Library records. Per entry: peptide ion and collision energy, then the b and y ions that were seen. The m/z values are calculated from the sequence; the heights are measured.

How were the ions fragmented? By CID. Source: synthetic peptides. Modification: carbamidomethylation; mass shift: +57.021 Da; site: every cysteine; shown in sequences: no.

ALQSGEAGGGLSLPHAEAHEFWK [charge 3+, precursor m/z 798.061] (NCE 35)
313.187: 40 b3 / 400.219: 40 b4 / 457.241: 30 b5 / 473.725: 10 y7++ /
480.261: 20 y3 / 509.243: 20 y8++ / 577.773: 20 y9++ / 586.283: 90 b6 /
609.303: 20 y4 / 626.299: 210 y10++ / 657.320: 120 b7 / 682.841: 200 y11++ /
688.352: 30 b15++ / 714.342: 90 b8 / 723.870: 50 b16++ / 726.357: 220 y12++ /
746.362: 60 y5 / 771.363: 100 b9 / 782.899: 110 y13++ / 788.392: 30 b17++ /
811.410: 150 y14++ / 817.399: 20 y6 / 823.910: 10 b18++ / 828.385: 20 b10 /
839.920: 280 y15++ / 868.431: 950 y16++ / 903.950: 680 y17++ / 941.469: 60 b11 /
946.442: 30 y7 / 956.961: 20 b20++ / 968.471: 270 y18++ / 996.982: 590 y19++ /
1017.479: 30 y8 / 1028.501: 50 b12 / 1030.495: 30 b21++ / 1040.498: 1000 y20++ /
1104.527: 190 y21++ / 1123.535: 50 b22++ / 1141.585: 30 b13 / 1154.538: 20 y9 /
1251.591: 50 y10

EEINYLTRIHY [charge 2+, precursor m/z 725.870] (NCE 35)
259.092: 50 b2 / 319.140: 210 y2 / 372.177: 30 b3 / 432.224: 50 y3 /
483.264: 10 y7++ / 486.219: 10 b4 / 510.261: 70 b8++ / 540.285: 100 y8++ /
566.803: 20 b9++ / 588.325: 160 y4 / 596.827: 270 y9++ / 635.333: 1000 b10++ /
649.283: 60 b5 / 661.349: 60 y10++ / 689.373: 390 y5 / 762.367: 20 b6 /
802.457: 290 y6 / 965.520: 130 y7 / 1019.516: 120 b8 / 1079.563: 150 y8 /
1132.600: 460 b9 / 1192.647: 30 y9

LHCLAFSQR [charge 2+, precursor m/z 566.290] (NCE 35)
175.119: 70 y1 / 251.150: 390 b2 / 262.636: 30 b4++ / 269.143: 10 y4++ /
298.155: 10 b5++ / 303.178: 60 y2 / 371.689: 40 b6++ / 390.210: 90 y3 /
411.181: 130 b3 / 415.205: 10 b7++ / 441.219: 60 y7++ / 479.234: 40 b8++ /
509.748: 420 y8++ / 524.265: 150 b4 / 537.278: 340 y4 / 595.302: 110 b5 /
608.315: 180 y5 / 721.399: 230 y6 / 742.370: 90 b6 / 829.403: 60 b7 /
881.430: 1000 y7 / 957.461: 130 b8

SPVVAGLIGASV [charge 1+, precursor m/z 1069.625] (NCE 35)
383.229: 30 b4 / 446.261: 20 y5 / 454.266: 80 b5 / 511.287: 70 b6 /
559.345: 10 y6 / 616.366: 50 y7 / 624.372: 520 b7 / 687.404: 70 y8 /
737.456: 800 b8 / 786.472: 50 y9 / 794.477: 260 b9 / 865.514: 1000 b10 /
952.546: 560 b11

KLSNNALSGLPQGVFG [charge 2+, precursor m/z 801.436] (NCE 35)
379.198: 10 y4 / 499.785: 10 b10++ / 604.309: 870 y6 / 628.341: 50 b6 /
640.852: 40 b13++ / 690.386: 480 b14++ / 717.393: 30 y7 / 741.425: 250 b7 /
763.920: 270 b15++ / 774.414: 70 y8 / 828.457: 110 b8 / 861.446: 150 y9 /
885.479: 40 b9 / 974.531: 40 y10 / 998.563: 1000 b10 / 1045.568: 10 y11 /
1095.616: 10 b11 / 1223.674: 80 b12 / 1280.696: 20 b13 / 1360.686: 20 y14 /
1379.764: 70 b14

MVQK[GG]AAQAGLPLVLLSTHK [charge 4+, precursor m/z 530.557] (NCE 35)
158.089: 20 y4+++ / 231.116: 90 b2 / 233.478: 10 y6+++ / 336.679: 20 b5++ /
349.713: 30 y6++ / 359.175: 80 b3 / 372.197: 140 b6++ / 374.241: 20 y10+++ /
385.219: 40 y3 / 399.248: 40 y7++ / 416.927: 80 y12+++ / 436.226: 130 b7++ /
455.790: 20 y8++ / 459.614: 130 y13+++ / 471.745: 110 b8++ / 472.251: 100 y4 /
483.293: 70 y14+++ / 500.256: 20 b9++ / 504.316: 140 y9++ / 506.972: 50 y15+++ /
556.798: 10 b10++ / 560.858: 20 y10++ / 585.336: 40 y5 / 587.684: 210 y16+++ /
589.369: 330 y11++ / 601.313: 30 b4 / 605.324: 10 b11++ / 624.887: 1000 y12++ /
630.370: 270 y17+++ / 658.372: 30 b18+++ / 661.866: 10 b12++ / 663.393: 130 y18+++ /
672.350: 70 b5 / 688.917: 400 y13++ / 698.420: 30 y6 / 711.400: 20 b13++ /
724.435: 40 y14++ / 743.387: 50 b6 / 759.954: 40 y15++ / 767.942: 10 b14++ /
797.488: 10 y7 / 1007.625: 30 y9

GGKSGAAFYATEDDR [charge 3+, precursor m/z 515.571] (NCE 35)
175.119: 40 y1 / 243.145: 120 b3 / 290.146: 230 y2 / 318.135: 260 y5++ /
330.177: 30 b4 / 338.674: 160 b8++ / 353.654: 220 y6++ / 387.199: 20 b5 /
405.173: 390 y3 / 420.206: 650 b9++ / 435.185: 370 y7++ / 455.725: 780 b10++ /
458.236: 60 b6 / 506.248: 570 b11++ / 508.720: 110 y8++ / 529.273: 210 b7 /
534.215: 540 y4 / 544.238: 20 y9++ / 570.770: 230 b12++ / 579.757: 30 y10++ /
628.283: 70 b13++ / 635.263: 1000 y5 / 651.784: 20 y12++ / 676.341: 580 b8 /
685.797: 60 b14++ / 706.300: 520 y6 / 715.831: 10 y13++ / 839.405: 280 b9 /
869.364: 100 y7 / 910.442: 90 b10

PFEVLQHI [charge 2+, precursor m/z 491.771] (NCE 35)
245.128: 380 b2 / 255.655: 10 y4++ / 269.161: 230 y2 / 305.190: 30 y5++ /
369.711: 30 y6++ / 374.171: 370 b3 / 397.219: 130 y3 / 426.224: 1000 b7++ /
443.245: 90 y7++ / 473.239: 420 b4 / 510.303: 370 y4 / 586.324: 130 b5 /
609.372: 340 y5 / 714.382: 170 b6 / 738.414: 960 y6 / 851.441: 110 b7 /
885.483: 200 y7

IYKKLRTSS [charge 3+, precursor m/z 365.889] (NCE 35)
277.155: 20 b2 / 346.208: 20 y6++ / 401.769: 50 b6++ / 410.256: 230 y7++ /
450.231: 10 y4 / 491.788: 1000 y8++ / 495.808: 40 b8++ / 563.315: 30 y5 /
691.410: 60 y6

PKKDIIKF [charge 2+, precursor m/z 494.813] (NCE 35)
166.086: 30 y1 / 226.155: 140 b2 / 294.181: 120 y2 / 348.226: 20 b6++ /
354.250: 30 b3 / 407.265: 30 y3 / 412.274: 1000 b7++ / 446.287: 60 y7++ /
469.277: 60 b4 / 520.349: 50 y4 / 582.361: 40 b5 / 635.376: 70 y5 /
695.445: 420 b6 / 763.471: 260 y6 / 823.540: 60 b7 / 891.566: 20 y7

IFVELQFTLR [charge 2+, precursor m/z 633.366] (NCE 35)
261.160: 344 b2 / 288.203: 250 y2 / 360.228: 156 b3 / 389.251: 812 y3 /
453.756: 94 y7++ / 489.271: 281 b4 / 503.290: 438 y8++ / 536.319: 844 y4 /
576.824: 438 y9++ / 602.355: 719 b5 / 664.378: 594 y5 / 730.413: 500 b6 /
777.462: 562 y6 / 877.482: 562 b7 / 906.504: 781 y7 / 978.529: 281 b8 /
1005.573: 1000 y8 / 1091.614: 250 b9 / 1152.641: 62 y9

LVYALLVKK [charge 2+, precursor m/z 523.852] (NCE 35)
213.160: 140 b2 / 275.208: 30 y2 / 374.276: 50 y3 / 376.223: 50 b3 /
417.776: 450 y7++ / 447.260: 50 b4 / 467.310: 100 y8++ / 487.360: 100 y4 /
560.344: 60 b5 / 600.444: 140 y5 / 671.481: 190 y6 / 673.428: 80 b6 /
772.497: 80 b7 / 834.545: 1000 y7 / 900.592: 10 b8 / 933.613: 40 y8

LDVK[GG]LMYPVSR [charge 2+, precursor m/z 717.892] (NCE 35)
229.118: 30 b2 / 262.151: 100 y2 / 311.171: 10 y5++ / 328.187: 60 b3 /
342.208: 50 b5++ / 361.219: 30 y3 / 433.234: 10 y7++ / 458.272: 1000 y4 /
489.260: 40 b7++ / 537.786: 20 b8++ / 554.303: 390 y8++ / 570.325: 380 b4 /
587.320: 50 b9++ / 603.837: 600 y9++ / 621.336: 680 y5 / 630.836: 70 b10++ /
661.350: 300 y10++ / 683.409: 370 b5 / 752.376: 590 y6 / 814.449: 440 b6 /
865.460: 650 y7 / 977.512: 700 b7 / 1074.565: 10 b8 / 1107.598: 100 y8 /
1173.634: 120 b9 / 1206.666: 20 y9 / 1260.666: 130 b10